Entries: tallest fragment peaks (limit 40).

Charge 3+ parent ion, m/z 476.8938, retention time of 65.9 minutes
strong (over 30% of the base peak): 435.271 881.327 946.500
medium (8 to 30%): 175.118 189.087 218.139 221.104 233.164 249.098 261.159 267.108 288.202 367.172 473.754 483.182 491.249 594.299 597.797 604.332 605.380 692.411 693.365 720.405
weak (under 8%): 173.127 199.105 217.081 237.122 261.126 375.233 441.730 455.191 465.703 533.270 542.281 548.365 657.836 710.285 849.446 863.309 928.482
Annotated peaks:
y3: 435.271
y8: 946.500
b8: 881.327
a2: 189.087
y2: 288.202
internal EH: 267.108
y1: 175.118
internal IF-CO: 233.164
y5: 605.380
internal EH-H2O: 249.098
b4: 483.182
internal IF: 261.159
y8++: 473.754
y3++: 218.139
y6: 720.405
y10-H2O++: 597.797
y9-H2O++: 533.270
b2: 217.081
y9++: 542.281
b8-H2O: 863.309
y7: 849.446
y8-H2O: 928.482
a4: 455.191
Best candidate: DTEHPEDGIFIR (firm)
Mods: none | Formula: C62H93N17O22 | Calculated monoisotopic mass: 1427.6681 Da

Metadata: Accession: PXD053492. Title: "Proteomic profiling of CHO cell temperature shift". The sample is from Cricetulus griseus. Sample details: strain: CHO-K1 (monoclonal antibody producing); material: cells; medium: SFM-II; treatment: 37 °C (no shift). The proteins had been digested by trypsin. Spectra from Orbitrap Eclipse, fragmentation method HCD.